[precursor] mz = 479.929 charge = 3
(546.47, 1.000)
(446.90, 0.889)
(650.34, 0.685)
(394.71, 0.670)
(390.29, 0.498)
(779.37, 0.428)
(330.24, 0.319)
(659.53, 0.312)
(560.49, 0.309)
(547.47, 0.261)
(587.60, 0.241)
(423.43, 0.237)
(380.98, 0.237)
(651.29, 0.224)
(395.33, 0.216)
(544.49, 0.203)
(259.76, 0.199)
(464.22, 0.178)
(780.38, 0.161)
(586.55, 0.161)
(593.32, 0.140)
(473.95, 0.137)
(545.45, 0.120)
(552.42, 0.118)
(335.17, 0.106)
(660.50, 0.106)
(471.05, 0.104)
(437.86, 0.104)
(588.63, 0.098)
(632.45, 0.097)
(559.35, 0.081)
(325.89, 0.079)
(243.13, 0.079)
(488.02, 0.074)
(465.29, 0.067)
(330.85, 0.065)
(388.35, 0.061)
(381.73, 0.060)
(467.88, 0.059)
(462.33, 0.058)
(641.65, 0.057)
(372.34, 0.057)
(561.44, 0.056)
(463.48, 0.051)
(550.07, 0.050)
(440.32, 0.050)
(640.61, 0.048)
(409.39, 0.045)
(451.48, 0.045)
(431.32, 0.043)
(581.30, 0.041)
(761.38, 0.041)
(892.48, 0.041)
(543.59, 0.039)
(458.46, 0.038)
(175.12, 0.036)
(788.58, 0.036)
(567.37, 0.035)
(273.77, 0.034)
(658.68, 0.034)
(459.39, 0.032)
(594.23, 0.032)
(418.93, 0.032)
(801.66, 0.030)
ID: K(tmtpro)LLEGEEC(cam)R
Chance of being right: 95%
Modifications: a TMTpro tag on K1 and carbamidomethylation on C8
Molecular formula: C54[13C]7H105N15[15N]2O20S
Calculated monoisotopic mass: 1436.7618 Da
Cleavages seen: 7 of 8
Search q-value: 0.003
Measured neutral mass: 1436.765 Da
Identified fragments:
y1: 175.12
b2^2+: 273.77
y5^2+: 325.89
b3^2+: 330.24
y2: 335.17
y6^2+: 390.29
b4^2+: 394.71
b5^2+: 423.43
y7-H2O^2+: 437.86
y7^2+: 446.90
y3: 464.22
y3 13C: 465.29
p-H2O^3+: 473.95
b6^2+: 488.02
b2: 546.47
b2 13C: 547.47
b7^2+: 552.42
y4: 593.32
y4 13C: 594.23
b8^2+: 632.45
y5: 650.34
y5 13C: 651.29
b3: 659.53
b3 13C: 660.50
y6-H2O: 761.38
y6: 779.37
y6 13C: 780.38
b4: 788.58
y7: 892.48

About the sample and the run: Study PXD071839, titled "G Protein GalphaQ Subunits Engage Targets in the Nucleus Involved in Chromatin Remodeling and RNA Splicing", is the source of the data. The biological material was derived from Homo sapiens. Sample conditions: strain: HEK293A; material: cells; extract: streptavidin pulldown of biotinylated proteins; multiplexed conditions: Galphaq(Q209L)-TurboID, Galphaq(wild type)-TurboID, TurboID-CaaX control. For digestion, trypsin was used. Spectra from Orbitrap Fusion, fragmentation method CID. Low-resolution MS/MS; allow 0.5 m/z on fragment masses.